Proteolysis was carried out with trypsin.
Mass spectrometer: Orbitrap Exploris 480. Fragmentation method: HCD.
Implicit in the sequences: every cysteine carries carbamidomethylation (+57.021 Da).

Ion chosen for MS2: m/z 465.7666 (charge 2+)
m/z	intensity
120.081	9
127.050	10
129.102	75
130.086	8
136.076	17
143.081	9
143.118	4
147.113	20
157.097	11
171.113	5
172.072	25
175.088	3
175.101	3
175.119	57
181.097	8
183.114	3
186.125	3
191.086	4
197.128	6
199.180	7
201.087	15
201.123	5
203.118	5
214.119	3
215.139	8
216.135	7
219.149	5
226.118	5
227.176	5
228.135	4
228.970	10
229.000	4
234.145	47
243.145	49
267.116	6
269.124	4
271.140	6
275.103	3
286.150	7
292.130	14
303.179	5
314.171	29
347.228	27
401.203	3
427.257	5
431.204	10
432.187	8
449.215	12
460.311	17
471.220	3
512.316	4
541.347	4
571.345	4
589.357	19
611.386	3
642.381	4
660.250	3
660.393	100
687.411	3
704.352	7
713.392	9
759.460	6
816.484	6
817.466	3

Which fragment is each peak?
m/z 660.39: y6
m/z 129.10: y1-H2O
m/z 243.15: a4
m/z 234.15: y2
m/z 314.17: AEI internal
m/z 347.23: y3
m/z 172.07: b3
m/z 147.11: y1
m/z 589.36: y5
m/z 460.31: y4
m/z 130.09: y1-NH3
m/z 216.14: y2-H2O
m/z 271.14: b4
m/z 759.46: y7
m/z 816.48: y8
m/z 427.26: AEIL internal
m/z 228.14: GVA internal
m/z 642.38: y6-H2O
m/z 571.35: y5-H2O
m/z 214.12: GGV internal
m/z 471.22: b6

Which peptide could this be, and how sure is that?
GGGVAEILSK
Conf.: 99%

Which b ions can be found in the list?
b3, b4 and b6.

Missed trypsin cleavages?
No missed cleavages.

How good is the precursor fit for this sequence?
By calculation the m/z is 465.7664, which means an error of +0.5 ppm.

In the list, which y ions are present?
y1, y2, y3, y4, y5, y6, y7 and y8.